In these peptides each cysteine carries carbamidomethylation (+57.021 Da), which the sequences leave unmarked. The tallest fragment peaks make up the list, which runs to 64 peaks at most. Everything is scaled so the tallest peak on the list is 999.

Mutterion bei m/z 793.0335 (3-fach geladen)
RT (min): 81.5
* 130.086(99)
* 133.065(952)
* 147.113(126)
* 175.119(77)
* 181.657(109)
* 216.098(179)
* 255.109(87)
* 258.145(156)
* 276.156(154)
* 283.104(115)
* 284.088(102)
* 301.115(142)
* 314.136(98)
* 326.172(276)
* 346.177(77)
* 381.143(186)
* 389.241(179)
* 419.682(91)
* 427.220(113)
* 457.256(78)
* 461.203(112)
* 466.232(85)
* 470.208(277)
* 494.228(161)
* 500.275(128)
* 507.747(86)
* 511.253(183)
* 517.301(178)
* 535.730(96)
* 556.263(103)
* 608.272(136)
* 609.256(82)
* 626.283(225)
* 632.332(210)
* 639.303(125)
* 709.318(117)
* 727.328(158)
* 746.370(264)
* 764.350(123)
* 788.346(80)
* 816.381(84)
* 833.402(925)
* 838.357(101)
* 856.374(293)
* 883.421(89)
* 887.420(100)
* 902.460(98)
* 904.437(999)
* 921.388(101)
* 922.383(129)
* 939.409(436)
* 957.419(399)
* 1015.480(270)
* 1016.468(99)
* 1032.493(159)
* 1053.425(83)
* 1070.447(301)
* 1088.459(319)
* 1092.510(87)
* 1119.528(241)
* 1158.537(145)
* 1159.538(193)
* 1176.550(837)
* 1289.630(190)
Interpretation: QGDPLDTETMLGSQASNDQLEK - 0.99
Modified residues: none
Molecular formula: C96H157N27O41S
Theoretical neutral mass: 2376.0751 Da
Explained intensity: 76%
Bonds covered: 18 of 21
From protein: Probable aldehyde dehydrogenase (Rv0458, P9WNY1)
Position in protein: 331-352
Identified fragments: y1-NH3+ (130.09); y1+ (147.11); int SQ (216.10); y2-H2O+ (258.15); y2+ (276.16); b3-H2O+ (283.10); b3-NH3+ (284.09); b3+ (301.12); int DPL (326.17); b4-NH3+ (381.14); y3+ (389.24); int PLDT (427.22); b5-NH3+ (494.23); y4-NH3+ (500.28); y9-H2O++ (507.75); b5+ (511.25); y4+ (517.30); int PLDTE (556.26); b6-H2O+ (608.27); b6-NH3+ (609.26); b6+ (626.28); y5+ (632.33); b7-H2O+ (709.32); b7+ (727.33); y6+ (746.37); y7-NH3+ (816.38); y7+ (833.40); b8-H2O+ (838.36); b8+ (856.37); y8-NH3+ (887.42); y8+ (904.44); b9-H2O+ (939.41); b9+ (957.42); y9-NH3+ (1015.48); y9+ (1032.49); b10-H2O+ (1070.45); b10+ (1088.46); y10+ (1119.53); y11-H2O+ (1158.54); y11-NH3+ (1159.54); y11+ (1176.55); y12+ (1289.63)

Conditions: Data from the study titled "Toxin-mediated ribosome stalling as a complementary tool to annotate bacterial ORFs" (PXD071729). This one is from Mycobacterium tuberculosis H37Rv. Protease for the digest: trypsin. Instrument = Orbitrap Eclipse.